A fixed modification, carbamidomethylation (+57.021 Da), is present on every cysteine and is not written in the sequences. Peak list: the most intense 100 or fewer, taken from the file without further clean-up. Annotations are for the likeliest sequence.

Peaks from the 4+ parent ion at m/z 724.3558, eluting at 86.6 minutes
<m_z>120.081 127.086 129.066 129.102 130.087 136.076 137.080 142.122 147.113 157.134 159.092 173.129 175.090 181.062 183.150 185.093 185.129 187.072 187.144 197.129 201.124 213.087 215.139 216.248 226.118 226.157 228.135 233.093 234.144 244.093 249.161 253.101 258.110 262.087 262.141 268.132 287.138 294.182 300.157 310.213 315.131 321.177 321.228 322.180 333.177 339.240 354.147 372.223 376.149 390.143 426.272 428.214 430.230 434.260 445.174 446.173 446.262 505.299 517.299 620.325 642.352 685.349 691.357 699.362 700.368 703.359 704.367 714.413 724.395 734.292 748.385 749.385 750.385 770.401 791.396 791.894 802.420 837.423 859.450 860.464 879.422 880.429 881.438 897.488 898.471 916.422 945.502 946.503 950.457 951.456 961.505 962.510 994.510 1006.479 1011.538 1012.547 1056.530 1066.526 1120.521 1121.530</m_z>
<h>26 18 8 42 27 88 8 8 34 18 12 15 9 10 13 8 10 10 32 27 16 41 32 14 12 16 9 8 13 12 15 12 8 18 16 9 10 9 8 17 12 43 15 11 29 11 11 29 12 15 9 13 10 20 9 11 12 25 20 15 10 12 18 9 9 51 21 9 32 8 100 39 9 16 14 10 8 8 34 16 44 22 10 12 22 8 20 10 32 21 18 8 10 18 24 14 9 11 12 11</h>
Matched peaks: 147.113 = y1, 234.144 = y2, 321.177 = y3, 434.260 = y4, 505.299 = y5, 620.325 = y6, 691.357 = y7, 748.385 = y8, 879.422 = y9, 950.457 = y10, 226.157 = b2, 339.240 = b3, 426.272 = b4, 642.352 = b6, 699.362 = b7, 770.401 = b8, 898.471 = b9, 1011.538 = b10, 685.349 = b13++, 791.396 = b15++, 916.422 = b17++, 129.102 = y1-H2O, 130.087 = y1-NH3, 321.228 = b3-H2O, 994.510 = b10-NH3, 244.093 = int. GAD, 258.110 = int. EGA, 300.157 = int. DAL, 315.131 = int. GADA, 376.149 = int. PDY, 136.076 = immonium Y, 137.080 = immonium Y isotope, 322.180 = y3 isotope, 749.385 = y8 isotope, 750.385 = y8 2nd isotope, 791.894 = b15++ isotope, 880.429 = y9 isotope, 881.438 = y9 2nd isotope, 951.456 = y10 isotope, 1012.547 = b10 isotope
Sequences that fit: {"KPISSEGAQIKDDPDYSIAMGADALSSK": "very strong, 99%"}
Mods: none
Chemical formula: C123H200N32O46S
Calculated monoisotopic mass: 2893.4015 Da
Precursor error: -2.6 ppm
Explained intensity: 48%
Bonds covered: 21 of 27
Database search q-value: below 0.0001
Protein's organism: Proteus mirabilis
Observed mass: 2893.394 Da
Order not fixed by the main ion series: K1-P2, S5-E6, K11-D13, P14-D15, Y16-S17

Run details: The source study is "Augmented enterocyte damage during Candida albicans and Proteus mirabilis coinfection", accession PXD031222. The study's record names Candida albicans and Proteus mirabilis HI4320. Sample details: strain: HI4320; medium: KBM cell culture medium; treatment: none (unconditioned medium); time: 5 h. The proteins underwent trypsin digestion. The data come from Q Exactive HF.